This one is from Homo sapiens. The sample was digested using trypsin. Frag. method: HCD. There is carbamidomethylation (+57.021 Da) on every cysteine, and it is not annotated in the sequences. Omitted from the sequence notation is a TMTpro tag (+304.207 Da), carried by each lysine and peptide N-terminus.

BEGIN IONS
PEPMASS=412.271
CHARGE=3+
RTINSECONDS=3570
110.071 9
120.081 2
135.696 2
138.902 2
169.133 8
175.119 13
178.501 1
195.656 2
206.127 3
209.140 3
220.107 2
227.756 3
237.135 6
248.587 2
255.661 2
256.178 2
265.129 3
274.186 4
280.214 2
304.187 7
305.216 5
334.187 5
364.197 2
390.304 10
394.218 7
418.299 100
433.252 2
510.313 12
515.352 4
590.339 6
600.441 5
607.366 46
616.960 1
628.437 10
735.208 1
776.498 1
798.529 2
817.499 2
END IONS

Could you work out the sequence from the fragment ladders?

The neutral mass is 1233.791 Da for the 3+ precursor at m/z 412.271.

Reading the y ions from the C-terminus, with water plus a proton (19.018) as the start:
y1 175.119: +156.101 = R
y2 274.186: +99.067 = V
y4 510.313: +236.127 = a gap that fits H + V (order open)
y5 607.366: +97.053 = P
y7 817.499: +210.133 = a gap that fits L/I + P (order open)
MH+ minus the last y ion: 417.30 = L/I with the terminal +304.21

b ladder, read from the N-terminal end, beginning with a proton (1.007):
b1 418.299: +417.292 = L/I with the terminal +304.21
b2 515.352: +97.053 = P
b3 628.437: +113.085 = L/I

Together the steps give LPLP{236.127}VR, with each open stretch written as its mass. I and L are not distinguished.

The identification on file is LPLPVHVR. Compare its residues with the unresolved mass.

VH accounts for the 236.127 gap (calc. 236.127).
The peptide's calculated mass is 1233.788 Da.

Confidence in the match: 99%
Marked peaks: 110.071 H immonium; 175.119 y1; 206.127 y3++; 209.140 internal VH-CO; 237.135 internal VH; 255.661 y4++; 256.178 y2-H2O; 274.186 y2; 304.187 y5++; 305.216 tag ion; 334.187 internal PVH; 390.304 a1; 394.218 y3-NH3; 418.299 b1; 433.252 internal PVHV; 510.313 y4; 515.352 b2; 590.339 y5-NH3; 600.441 a3; 607.366 y5; 628.437 b3; 817.499 y7